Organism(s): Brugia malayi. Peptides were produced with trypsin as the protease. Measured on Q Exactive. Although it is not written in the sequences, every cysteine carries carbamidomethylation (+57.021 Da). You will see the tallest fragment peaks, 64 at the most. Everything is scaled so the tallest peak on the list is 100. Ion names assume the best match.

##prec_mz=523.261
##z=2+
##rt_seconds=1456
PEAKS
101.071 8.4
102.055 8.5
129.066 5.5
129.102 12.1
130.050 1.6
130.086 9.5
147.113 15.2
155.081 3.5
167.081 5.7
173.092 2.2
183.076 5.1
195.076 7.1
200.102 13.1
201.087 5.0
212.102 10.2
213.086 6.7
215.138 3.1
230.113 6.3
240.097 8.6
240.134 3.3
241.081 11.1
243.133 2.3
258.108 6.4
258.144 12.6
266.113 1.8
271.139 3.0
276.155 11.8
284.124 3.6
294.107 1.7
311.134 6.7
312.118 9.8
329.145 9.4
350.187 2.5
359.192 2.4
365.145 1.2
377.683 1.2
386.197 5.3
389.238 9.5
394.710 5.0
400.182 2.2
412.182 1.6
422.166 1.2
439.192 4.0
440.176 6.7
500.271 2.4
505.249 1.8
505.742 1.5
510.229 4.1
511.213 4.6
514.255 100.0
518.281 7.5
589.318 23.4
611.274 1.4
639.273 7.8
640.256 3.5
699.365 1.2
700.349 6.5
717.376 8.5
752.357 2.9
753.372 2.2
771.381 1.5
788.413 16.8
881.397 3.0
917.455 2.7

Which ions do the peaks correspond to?
514.255	prec-H2O++
589.318	y5
788.413	y7
147.113	y1
200.102	AQ internal
258.144	y2-H2O
129.102	y1-H2O
276.155	y2
241.081	b2-NH3
312.118	b3-NH3
389.238	y3
130.086	y1-NH3
329.145	b3
240.097	b2-H2O
717.376	y6
102.055	E immonium
101.071	a1
639.273	b6-H2O
518.281	y4
311.134	b3-H2O
440.176	b4-NH3
700.349	y6-NH3
258.108	b2
230.113	a2
386.197	y7-NH3++
183.076	EA-H2O internal
394.710	y7++
201.087	EA internal
511.213	b5-NH3
510.229	b5-H2O
439.192	b4-H2O
640.256	b6-NH3
215.138	EI-CO internal
271.139	AQA internal
881.397	b8-H2O
752.357	b7-H2O
917.455	y8
350.187	y6-H2O++
359.192	y6++
500.271	y4-H2O
243.133	EI internal
173.092	EA-CO internal
400.182	EAQA internal
771.381	y7-NH3
699.365	y6-H2O

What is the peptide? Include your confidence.
QEAQAEIEK (very strong)

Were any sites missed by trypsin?
Zero missed sites.

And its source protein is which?
V-type proton ATPase subunit G (A0A5S6PAW7), residues 39 to 47; the same sequence is also encoded elsewhere (other genes: 1).

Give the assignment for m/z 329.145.
m/z 329.145 is due to b3, that is, the first 3 residues (QEA), charge 1+.